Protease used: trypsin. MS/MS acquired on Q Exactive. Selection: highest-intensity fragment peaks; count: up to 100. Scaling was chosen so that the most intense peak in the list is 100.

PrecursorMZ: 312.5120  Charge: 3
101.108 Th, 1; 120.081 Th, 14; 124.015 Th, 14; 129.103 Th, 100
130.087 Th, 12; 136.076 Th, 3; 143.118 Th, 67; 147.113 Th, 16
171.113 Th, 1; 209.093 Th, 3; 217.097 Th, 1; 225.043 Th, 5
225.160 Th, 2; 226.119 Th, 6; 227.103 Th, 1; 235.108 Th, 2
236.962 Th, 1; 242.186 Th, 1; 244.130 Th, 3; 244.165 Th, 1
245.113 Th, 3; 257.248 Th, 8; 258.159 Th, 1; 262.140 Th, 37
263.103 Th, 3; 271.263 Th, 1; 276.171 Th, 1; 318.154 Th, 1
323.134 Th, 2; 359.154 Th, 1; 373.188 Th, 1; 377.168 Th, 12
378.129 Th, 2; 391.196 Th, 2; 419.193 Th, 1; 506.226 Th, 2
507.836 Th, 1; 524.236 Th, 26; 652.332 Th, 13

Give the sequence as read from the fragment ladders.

Converting the precursor at m/z 312.5120 (3+) to neutral mass gives 934.514 Da.

y series, C-terminal residue first, counted from water plus a proton (19.018):
y1 147.113: +128.095 = K
y2 262.140: +115.027 = D
y3 377.168: +115.028 = D
y4 524.236: +147.068 = F
y5 652.332: +128.096 = K
What remains between the final y ion and the whole peptide (MH+)? 283.19 = an unassigned stretch

Together the steps give {283.19}KFDDK, with each open stretch written as its mass.

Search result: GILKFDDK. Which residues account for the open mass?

Gap 283.19 -> GIL (283.190)
Total: 934.512 Da calculated, 934.514 Da from the precursor.

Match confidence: almost certain, 99%
Annotated peaks: K immonium (101.108); F immonium (120.081); y1-H2O (129.103); y1-NH3 (130.087); a2 (143.118); y1 (147.113); b2 (171.113); internal-FD-CO (235.108); internal-LK (242.186); y2-H2O (244.130); y2-NH3 (245.113); y2 (262.140); internal-FD (263.103); internal-KF (276.171); y5-NH3²⁺ (318.154); y3-H2O (359.154); y3 (377.168); internal-FDD (378.129); internal-KFD (391.196); y4-H2O (506.226); y4 (524.236); y5 (652.332)